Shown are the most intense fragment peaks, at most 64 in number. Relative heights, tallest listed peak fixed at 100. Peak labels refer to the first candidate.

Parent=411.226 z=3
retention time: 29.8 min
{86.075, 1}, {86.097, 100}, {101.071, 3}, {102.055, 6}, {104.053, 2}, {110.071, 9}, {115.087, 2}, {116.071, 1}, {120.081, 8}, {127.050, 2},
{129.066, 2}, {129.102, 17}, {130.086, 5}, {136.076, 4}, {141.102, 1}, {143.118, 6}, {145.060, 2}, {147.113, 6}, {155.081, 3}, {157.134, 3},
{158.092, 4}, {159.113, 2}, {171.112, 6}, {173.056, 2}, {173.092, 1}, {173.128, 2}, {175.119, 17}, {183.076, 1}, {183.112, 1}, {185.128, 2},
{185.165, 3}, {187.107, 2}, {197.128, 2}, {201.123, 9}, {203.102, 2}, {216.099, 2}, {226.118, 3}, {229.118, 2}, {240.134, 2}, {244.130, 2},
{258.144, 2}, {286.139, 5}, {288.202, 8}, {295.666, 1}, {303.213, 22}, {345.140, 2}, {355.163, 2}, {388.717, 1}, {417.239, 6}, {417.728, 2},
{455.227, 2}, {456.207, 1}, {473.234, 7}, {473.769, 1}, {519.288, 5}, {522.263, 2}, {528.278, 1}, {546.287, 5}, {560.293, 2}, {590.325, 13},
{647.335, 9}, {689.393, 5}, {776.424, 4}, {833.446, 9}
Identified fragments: y1 = 175.119, y2 = 303.213, y4 = 519.288, y5 = 590.325, y5 2+ = 295.666, y6 = 689.393, y7 = 776.424, y7 2+ = 388.717, y8 = 833.446, y9 2+ = 473.769, b2 = 171.112, b3 = 286.139, y1-NH3 = 158.092, a2 = 143.118, a3 = 258.144, internal-GS-H2O = 127.050, internal-GS = 145.060, internal-AT-H2O = 155.081, internal-SV-CO = 159.113, internal-GD = 173.056, internal-AT = 173.092, internal-SV = 187.107, internal-DL-CO = 201.123, internal-DL = 229.118, internal-DK = 244.130, imm L/I = 86.097
Putative peptide: LGDLGSVATDKR
Reliability: very high, 99%
Molecular formula: C51H90N16O19
Theoretical neutral mass: 1230.6568 Da
Matched intensity: 62%
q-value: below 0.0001
Source protein: RNA helicase (PANT1444_LOCUS2883, A0A7S0E2E3)
Residues: 190-201
Species: Phaeocystis antarctica
Observed mass: 1230.656 Da

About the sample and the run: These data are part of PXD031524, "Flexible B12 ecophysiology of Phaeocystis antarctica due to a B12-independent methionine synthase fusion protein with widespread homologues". The biological material was derived from Phaeocystis antarctica. The peptides come from proteins digested with trypsin. The mass spectrometer was Q Exactive.